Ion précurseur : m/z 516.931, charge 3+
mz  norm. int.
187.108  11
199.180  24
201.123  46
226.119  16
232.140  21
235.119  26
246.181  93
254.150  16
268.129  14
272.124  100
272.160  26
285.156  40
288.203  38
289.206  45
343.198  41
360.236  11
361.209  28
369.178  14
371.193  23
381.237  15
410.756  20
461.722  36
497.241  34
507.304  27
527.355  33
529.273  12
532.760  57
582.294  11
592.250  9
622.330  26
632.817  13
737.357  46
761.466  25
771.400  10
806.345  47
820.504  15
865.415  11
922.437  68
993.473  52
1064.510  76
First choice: NGITVAAGQDDFKGR (0.99)
Modified residues: none
Monoisotopic mass: 1547.7692 Da
Matched intensity: 54%
Bond coverage: 11 of 14
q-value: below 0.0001
Protein: Aminotransferase, class V (CT0070, Q8KG98)
Organism: Chlorobaculum tepidum
Residues whose order the peaks leave open: N1-I3, G14-R15
Explained peaks: 232.140 = y2+, 360.236 = y3+, 507.304 = y4+, 622.330 = y5+, 737.357 = y6+, 369.178 = y6++, 865.415 = y7+, 922.437 = y8+, 461.722 = y8++, 993.473 = y9+, 497.241 = y9++, 1064.510 = y10+, 532.760 = y10++, 582.294 = y11++, 632.817 = y12++, 285.156 = b3+, 268.129 = b3-NH3+, 201.123 = int TV, 254.150 = int GIT-H2O, 272.160 = int GIT, 343.198 = int TVAA

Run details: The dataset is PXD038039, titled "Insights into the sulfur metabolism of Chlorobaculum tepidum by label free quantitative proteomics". The sample comes from Chlorobaculum tepidum TLS. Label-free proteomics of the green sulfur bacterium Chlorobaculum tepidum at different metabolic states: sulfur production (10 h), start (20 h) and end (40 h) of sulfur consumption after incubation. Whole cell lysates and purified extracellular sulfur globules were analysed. Lysis in S-TRAP buffer, TCEP/IAA, S-TRAP digestion, C18 desalting; nanoLC (C18, 45 min gradient for globules, 180 min for cells) on Orbitrap Fusion Lumos, DDA, HCD. Experimental condition: material: whole cell lysate; time: 20 hours post incubation. Cleavage enzyme: trypsin. The spectra were recorded with HCD fragmentation.